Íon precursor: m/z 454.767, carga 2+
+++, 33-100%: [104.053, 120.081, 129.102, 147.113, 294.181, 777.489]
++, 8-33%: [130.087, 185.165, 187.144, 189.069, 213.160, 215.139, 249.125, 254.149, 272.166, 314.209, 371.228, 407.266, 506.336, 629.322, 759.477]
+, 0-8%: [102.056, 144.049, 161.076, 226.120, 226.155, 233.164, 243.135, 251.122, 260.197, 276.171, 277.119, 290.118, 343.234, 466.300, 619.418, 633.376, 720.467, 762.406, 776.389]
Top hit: MGTLVIFK, 99%
Mods: none
Monoisotopic mass: 907.5201 Da
Share of listed intensity explained: 78%
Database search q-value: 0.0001
Protein match: Uncharacterized protein YkzT (ykzT, C0H406)
Taxon: Bacillus subtilis
Measured neutral mass: 907.519 Da
Stretches of unproven order: none
Fragment matches:
imm. M	104.053
imm. F	120.081
y2+	294.181
y1+	147.113
y7+	777.489
y1-H2O+	129.102
y3+	407.266
internal-GTLV	371.228
y1-NH3+	130.087
b2+	189.069
y7-H2O+	759.477
y4+	506.336
internal-TL	215.139
internal-LV	213.160
internal-TLV	314.209
internal-LV-CO	185.165
internal-TL-CO	187.144
y5+	619.418
a2+	161.076
y2-H2O+	276.171
y6+	720.467
b3+	290.118

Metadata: Sample origin: Bacillus subtilis subsp. subtilis str. 168. Sample details: strain: 168. Proteolysis was carried out with trypsin. The spectra were recorded on Q Exactive.